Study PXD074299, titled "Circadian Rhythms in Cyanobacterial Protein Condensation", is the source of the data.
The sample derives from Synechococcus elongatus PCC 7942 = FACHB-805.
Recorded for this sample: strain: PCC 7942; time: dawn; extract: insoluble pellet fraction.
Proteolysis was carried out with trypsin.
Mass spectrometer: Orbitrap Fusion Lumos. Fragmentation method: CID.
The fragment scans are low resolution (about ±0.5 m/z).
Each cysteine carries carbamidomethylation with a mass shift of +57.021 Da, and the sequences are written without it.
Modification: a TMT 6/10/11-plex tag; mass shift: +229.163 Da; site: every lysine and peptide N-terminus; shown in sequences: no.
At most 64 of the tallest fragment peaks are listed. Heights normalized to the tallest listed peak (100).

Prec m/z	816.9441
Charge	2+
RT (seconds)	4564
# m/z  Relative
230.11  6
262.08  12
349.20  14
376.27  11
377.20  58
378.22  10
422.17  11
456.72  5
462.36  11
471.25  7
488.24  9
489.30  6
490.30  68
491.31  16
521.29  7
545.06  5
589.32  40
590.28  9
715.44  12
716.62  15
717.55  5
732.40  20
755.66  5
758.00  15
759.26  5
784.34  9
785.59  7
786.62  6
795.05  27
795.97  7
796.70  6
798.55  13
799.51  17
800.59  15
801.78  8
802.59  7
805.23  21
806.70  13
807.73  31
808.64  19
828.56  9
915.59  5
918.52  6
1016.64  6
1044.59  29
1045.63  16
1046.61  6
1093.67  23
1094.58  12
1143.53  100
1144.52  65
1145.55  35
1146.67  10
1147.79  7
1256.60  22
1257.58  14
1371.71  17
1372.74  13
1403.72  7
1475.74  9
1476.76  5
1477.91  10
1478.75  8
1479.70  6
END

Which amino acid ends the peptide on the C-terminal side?
R = arginine.

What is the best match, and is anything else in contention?
FLPQLSETPESR
Estimated confidence: 99%
Competing matches: none

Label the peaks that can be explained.
262.08 -> y2; 349.20 -> a1; 377.20 -> b1; 378.22 -> b1 isotope; 462.36 -> a2; 471.25 -> y4-NH3; 488.24 -> y4; 490.30 -> b2; 491.31 -> b2 isotope; 589.32 -> y5; 590.28 -> y5 isotope; 715.44 -> b4; 805.23 -> y7; 807.73 -> p-H2O++; 828.56 -> b5; 915.59 -> b6; 918.52 -> y8; 1016.64 -> a7; 1044.59 -> b7; 1045.63 -> b7 isotope; 1143.53 -> y10; 1144.52 -> y10 isotope; 1256.60 -> y11; 1257.58 -> y11 isotope; 1371.71 -> b10; 1372.74 -> b10 isotope